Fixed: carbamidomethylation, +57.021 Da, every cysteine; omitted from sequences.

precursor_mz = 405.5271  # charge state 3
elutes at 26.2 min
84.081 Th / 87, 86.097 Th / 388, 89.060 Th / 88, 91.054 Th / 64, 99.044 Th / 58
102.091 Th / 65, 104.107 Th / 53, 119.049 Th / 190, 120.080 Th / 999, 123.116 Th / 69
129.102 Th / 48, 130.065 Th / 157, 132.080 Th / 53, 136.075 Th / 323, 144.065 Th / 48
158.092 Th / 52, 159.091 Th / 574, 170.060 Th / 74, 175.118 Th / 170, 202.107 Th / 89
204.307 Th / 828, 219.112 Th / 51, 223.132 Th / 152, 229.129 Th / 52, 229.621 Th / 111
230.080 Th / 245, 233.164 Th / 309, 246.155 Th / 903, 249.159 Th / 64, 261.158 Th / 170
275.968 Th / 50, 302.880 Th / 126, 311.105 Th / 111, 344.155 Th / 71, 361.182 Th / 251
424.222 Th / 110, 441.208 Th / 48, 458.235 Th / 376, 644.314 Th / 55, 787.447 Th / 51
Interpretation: FLYM[Oxidation]WPN[Deamidated]AR [95%]
Modified residues: oxidation on M4 and deamidation on N7
Elemental formula: C58H79N13O14S
Mass error: +0.4 ppm
Share of listed intensity explained: 65%
Cleavages seen: 7 of 8
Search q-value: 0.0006
From protein: Methylcrotonoyl-CoA carboxylase beta chain, mitochondrial (Mccc2, Q3ULD5)
Location: 461-469
Species: Mus musculus
Precursor neutral mass: 1213.559 Da
Order not fixed by the main ion series: F1-L2
What each peak is: 86.097 is Imm-L/I, 120.080 is Imm-F, 136.075 is Imm-Y, 158.092 is y1-NH3, 159.091 is Imm-W, 175.118 is y1, 229.129 is y2-NH3, 229.621 is y4 2+, 233.164 is a2, 246.155 is y2, 261.158 is b2, 311.105 is internal YM[Oxidation], 344.155 is y3-NH3, 361.182 is y3, 424.222 is b3, 441.208 is y4-NH3, 458.235 is y4, 644.314 is y5

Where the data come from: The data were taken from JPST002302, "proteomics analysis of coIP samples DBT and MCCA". The biological material was derived from Mus musculus. Recorded for this sample: genotype: wild type; treatment: anti-MCCA antibody pull-down. Protease: trypsin. The peptide ions were fragmented by HCD; the mass spectrometer was Q Exactive.